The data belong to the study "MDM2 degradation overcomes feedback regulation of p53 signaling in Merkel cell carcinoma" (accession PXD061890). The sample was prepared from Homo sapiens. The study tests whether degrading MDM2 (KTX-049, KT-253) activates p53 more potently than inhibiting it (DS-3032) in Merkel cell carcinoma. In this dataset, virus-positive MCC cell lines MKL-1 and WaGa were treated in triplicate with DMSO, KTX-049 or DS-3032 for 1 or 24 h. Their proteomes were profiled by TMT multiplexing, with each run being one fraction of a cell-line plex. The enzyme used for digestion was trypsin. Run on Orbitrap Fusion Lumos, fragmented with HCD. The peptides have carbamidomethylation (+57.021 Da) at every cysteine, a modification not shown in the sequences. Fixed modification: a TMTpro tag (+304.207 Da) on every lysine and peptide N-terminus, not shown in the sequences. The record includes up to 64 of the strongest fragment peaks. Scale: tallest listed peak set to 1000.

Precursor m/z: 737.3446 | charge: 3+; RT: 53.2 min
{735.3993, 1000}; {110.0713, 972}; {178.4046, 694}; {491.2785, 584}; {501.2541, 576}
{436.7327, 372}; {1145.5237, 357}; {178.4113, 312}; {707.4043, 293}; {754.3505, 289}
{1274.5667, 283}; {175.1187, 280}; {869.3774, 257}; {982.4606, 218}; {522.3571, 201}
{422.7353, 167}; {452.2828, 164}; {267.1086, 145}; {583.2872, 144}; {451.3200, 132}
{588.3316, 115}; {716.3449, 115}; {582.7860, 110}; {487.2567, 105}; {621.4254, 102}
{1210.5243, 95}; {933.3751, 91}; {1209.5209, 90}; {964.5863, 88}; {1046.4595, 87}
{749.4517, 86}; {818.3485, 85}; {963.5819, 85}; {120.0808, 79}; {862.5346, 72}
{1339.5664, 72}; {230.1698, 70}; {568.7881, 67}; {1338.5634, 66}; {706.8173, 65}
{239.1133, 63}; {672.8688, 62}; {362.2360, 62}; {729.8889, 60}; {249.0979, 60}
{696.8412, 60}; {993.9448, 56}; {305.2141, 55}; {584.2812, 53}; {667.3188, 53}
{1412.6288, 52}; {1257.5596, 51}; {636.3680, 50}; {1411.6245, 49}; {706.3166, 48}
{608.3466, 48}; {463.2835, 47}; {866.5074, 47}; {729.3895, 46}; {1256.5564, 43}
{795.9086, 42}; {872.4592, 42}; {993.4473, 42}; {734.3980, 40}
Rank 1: GEPFHEYLDSM(+15.99)FFDR, 99%
Modifications: oxidation on M11 | Chemical formula: C95[13C]7H141N21[15N]2O30S | Calculated mass: 2209.0111 Da | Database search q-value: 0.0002 | Species: Homo sapiens | Neutral mass: 2209.012 Da
Interpreted peaks: y1 at 175.1187 | y4 at 584.2812 | y6 at 818.3485 | y7 at 933.3751 | y8 at 1046.4595 | y9 at 1209.5209 | y10 at 1338.5634 | b1 at 362.2360 | b2 at 491.2785 | b3 at 588.3316 | b4 at 735.3993 | b5 at 872.4592 | b5 2+ at 436.7327 | b6 2+ at 501.2541 | b7 2+ at 582.7860 | b9 2+ at 696.8412 | y5-CH4SO at 667.3188 | y6-CH4SO at 754.3505 | y7-CH4SO at 869.3774 | y8-CH4SO at 982.4606 | y9-CH4SO at 1145.5237 | y10-CH4SO at 1274.5667 | y11-CH4SO at 1411.6245 | a2 at 463.2835 | a4 at 707.4043 | internal HE-CO at 239.1133 | internal HE-H2O at 249.0979 | internal HE at 267.1086 | imm. H at 110.0713 | imm. F at 120.0808 | cleaved tag at 305.2141 | b7 2+ isotope at 583.2872 | y9 isotope at 1210.5243 | y10 isotope at 1339.5664 | y11-CH4SO isotope at 1412.6288